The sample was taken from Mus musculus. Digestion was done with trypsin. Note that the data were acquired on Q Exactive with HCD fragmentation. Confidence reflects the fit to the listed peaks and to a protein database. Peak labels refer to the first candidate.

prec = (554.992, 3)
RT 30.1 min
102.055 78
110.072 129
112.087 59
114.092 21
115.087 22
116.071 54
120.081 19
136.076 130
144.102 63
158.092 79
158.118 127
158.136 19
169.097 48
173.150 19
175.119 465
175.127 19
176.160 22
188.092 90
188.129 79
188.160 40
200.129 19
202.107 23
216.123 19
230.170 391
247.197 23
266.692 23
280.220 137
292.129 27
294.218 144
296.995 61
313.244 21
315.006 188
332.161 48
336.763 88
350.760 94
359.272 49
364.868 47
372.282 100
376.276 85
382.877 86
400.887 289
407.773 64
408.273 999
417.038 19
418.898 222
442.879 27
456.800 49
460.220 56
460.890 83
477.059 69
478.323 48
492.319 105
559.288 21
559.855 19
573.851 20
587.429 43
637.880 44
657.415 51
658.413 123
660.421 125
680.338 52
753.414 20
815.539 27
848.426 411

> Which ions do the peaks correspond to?
112.087: immonium R-NH3
136.076: immonium Y
158.092: y1-NH3
169.097: internal PA
175.119: y1
230.170: tag ion
292.129: internal YQ
294.218: b1++
332.161: y5-NH3++
350.760: b2++
408.273: b3++
456.800: b4++
460.220: internal PAYQ
492.319: b5++
559.288: internal PAYQV
573.851: b6++
587.429: b1
637.880: b7++
680.338: y5
815.539: b3
848.426: y7

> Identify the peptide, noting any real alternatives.
(tmt)-K(tmt)LDPAYQVDR (near certain)

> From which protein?
Myosin-binding protein C, fast-type (Mybpc2, Q5XKE0), residues 256 to 265.